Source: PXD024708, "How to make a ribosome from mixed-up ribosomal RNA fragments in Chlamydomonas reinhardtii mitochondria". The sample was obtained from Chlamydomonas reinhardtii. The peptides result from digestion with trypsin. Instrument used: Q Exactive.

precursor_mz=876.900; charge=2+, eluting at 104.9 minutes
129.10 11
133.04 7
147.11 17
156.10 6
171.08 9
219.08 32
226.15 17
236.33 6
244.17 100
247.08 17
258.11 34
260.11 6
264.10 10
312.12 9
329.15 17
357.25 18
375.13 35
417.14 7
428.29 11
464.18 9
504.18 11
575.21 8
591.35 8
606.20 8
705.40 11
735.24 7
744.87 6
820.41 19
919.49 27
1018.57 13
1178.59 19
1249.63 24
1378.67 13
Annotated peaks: y1-H2O 129.10; imm C(cam) 133.04; y1 147.11; a2 219.08; y2-H2O 226.15; y2 244.17; b2 247.08; internal QE 258.11; internal MQ 260.11; internal QEA 329.15; y3 357.25; b3 375.13; y4 428.29; internal DNYA 464.18; b4 504.18; b5 575.21; y5 591.35; y6 705.40; b6 735.24; y13-H2O^2+ 744.87; y7 820.41; y8 919.49; y9 1018.57; y10 1178.59; y11 1249.63; y12 1378.67
Possible sequences:
* DMQEAC[Carbamidomethyl]VVDNYALPK	99%
Calculated mass: 1751.7859 Da; Share of listed intensity explained: 90%; Bonds covered: 13 of 14; Species: Chlamydomonas reinhardtii